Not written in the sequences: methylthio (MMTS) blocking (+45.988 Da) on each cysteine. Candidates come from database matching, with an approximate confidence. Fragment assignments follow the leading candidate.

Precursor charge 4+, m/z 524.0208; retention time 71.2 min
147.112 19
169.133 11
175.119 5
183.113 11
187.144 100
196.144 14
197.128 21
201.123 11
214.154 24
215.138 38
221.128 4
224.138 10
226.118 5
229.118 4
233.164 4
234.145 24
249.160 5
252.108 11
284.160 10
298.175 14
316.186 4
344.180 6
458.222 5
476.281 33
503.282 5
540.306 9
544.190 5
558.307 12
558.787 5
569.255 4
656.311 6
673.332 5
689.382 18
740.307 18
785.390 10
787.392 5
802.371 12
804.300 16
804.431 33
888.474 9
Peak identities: y1 = 147.112 | a2 = 187.144 | b2-H2O = 197.128 | int(EV-CO) = 201.123 | b2 = 215.138 | int(EV) = 229.118 | y2 = 234.145 | b3-H2O = 298.175 | b3 = 316.186 | int(TLE) = 344.180 | y3 = 476.281 | b5-H2O = 540.306 | b5 = 558.307 | y5 = 689.382 | y6-NH3 = 787.392
Assignment: TITLEVESSDTIDNVK(gg)SK
Estimated confidence: 0.40
Alternative assignments: none
Precursor neutral mass: 2092.054 Da

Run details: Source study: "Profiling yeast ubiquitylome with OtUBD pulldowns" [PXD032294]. Origin (species): Saccharomyces cerevisiae. Sample details: material: whole cell lysate, affinity pulldown eluate; medium: YPD; time: mid-exponential phase. Proteins were subjected to digestion with trypsin. Which instrument? Q Exactive.